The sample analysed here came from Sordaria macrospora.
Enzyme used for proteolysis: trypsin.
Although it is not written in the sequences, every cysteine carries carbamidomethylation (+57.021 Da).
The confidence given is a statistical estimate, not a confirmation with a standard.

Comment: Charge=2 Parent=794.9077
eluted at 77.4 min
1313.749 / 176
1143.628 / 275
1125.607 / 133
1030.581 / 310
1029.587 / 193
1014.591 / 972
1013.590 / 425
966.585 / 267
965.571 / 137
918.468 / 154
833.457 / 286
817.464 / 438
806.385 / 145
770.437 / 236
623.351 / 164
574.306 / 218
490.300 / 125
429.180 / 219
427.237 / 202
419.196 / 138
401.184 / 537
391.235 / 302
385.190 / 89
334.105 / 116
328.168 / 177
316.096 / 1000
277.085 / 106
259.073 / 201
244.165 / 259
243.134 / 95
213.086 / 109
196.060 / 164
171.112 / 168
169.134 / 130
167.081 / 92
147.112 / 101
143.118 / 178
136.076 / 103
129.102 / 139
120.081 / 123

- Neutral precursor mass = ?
  1587.801 Da, obtained as 2 × (m/z − 1.00728).

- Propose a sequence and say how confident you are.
  1. EM[+15.9949]GLEPVPMVVFPK: 99%

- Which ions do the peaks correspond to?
  120.081  imm(F)
129.102  y1-H2O
147.112  y1
213.086  b2-CH4SO
244.165  y2
259.073  b2-H2O
277.085  b2
316.096  b3-H2O
328.168  int. VPM
334.105  b3
391.235  y3
427.237  int. VPMV
429.180  b4-H2O
490.300  y4
574.306  int. PMVVF
817.464  y7
1013.590  y9
1125.607  y10-NH3

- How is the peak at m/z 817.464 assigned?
  The peak at m/z 817.464 is the ion y7, which here means the last 7 residues (PMVVFPK), charge 1+.

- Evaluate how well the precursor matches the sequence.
  The expected m/z is 794.9093, making the error -2.0 ppm.

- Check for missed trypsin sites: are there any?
  None were missed.

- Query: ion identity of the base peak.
  The m/z 316.096 peak is b3-H2O, meaning the first 3 residues (EMG), charge 1+ after loss of water.